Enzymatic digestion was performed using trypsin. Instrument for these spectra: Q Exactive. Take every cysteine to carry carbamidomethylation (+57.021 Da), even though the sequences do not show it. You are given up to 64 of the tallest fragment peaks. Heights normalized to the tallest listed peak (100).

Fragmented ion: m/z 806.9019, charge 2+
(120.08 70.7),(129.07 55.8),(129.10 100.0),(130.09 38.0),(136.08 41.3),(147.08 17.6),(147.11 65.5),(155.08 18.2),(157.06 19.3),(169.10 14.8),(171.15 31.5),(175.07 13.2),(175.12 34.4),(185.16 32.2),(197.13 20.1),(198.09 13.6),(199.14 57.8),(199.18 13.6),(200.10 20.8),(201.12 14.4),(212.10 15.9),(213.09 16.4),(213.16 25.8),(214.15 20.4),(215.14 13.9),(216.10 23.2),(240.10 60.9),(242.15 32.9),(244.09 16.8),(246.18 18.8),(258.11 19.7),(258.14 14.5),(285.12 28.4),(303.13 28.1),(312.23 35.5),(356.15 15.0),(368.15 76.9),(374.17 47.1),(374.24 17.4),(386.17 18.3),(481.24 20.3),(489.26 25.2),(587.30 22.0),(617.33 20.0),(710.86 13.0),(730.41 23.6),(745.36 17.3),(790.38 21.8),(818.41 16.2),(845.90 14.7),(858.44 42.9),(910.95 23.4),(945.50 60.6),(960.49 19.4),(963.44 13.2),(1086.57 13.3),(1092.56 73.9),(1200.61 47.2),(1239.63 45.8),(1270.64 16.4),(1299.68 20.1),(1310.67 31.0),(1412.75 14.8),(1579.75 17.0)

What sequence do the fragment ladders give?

The precursor has m/z 806.9019 and charge 2+, which gives a neutral mass of 1611.789 Da.

Series: y; read from: C-terminus; start: water plus a proton (19.018):
y1 147.11: +128.09 = K
y2 246.18: +99.07 = V
y3 374.24: +128.06 = Q
y4 489.26: +115.02 = D
y5 617.33: +128.07 = Q
y6 730.41: +113.08 = L/I
y8 945.50: +215.09 = possibly N + T, or Q + S
y9 1092.56: +147.06 = F
y10 1239.63: +147.07 = F
y11 1310.67: +71.04 = A
Beyond the last y ion, up to the whole peptide (MH+): 302.13 = a stretch that the mass alone does not identify

Reading the b ions from the N-terminus, with a proton (1.007) as the start:
b2 175.07: +174.06 = maybe S + S
b3 303.13: +128.06 = Q
b4 374.17: +71.04 = A

The steps fix [174.06 Da]QAFF[215.09 Da]LQDQVK, where a mass stands for residues that they leave open. L = Leu or Ile.

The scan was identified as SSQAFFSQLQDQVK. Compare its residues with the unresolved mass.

174.06 Da is SS, whose residues add up to 174.064.
215.09 Da is SQ, whose residues add up to 215.091.
Total: 1611.789 Da calculated, 1611.789 Da from the precursor.

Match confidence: confident
Explained peaks:
120.08 → Imm-F
129.10 → y1-H2O
130.09 → y1-NH3
147.08 → a2
147.11 → y1
157.06 → b2-H2O
175.07 → b2
246.18 → y2
285.12 → b3-H2O
303.13 → b3
356.15 → b4-H2O
374.17 → b4
374.24 → y3
489.26 → y4
617.33 → y5
710.86 → y12-H2O(2+)
730.41 → y6
945.50 → y8
1092.56 → y9
1239.63 → y10
1310.67 → y11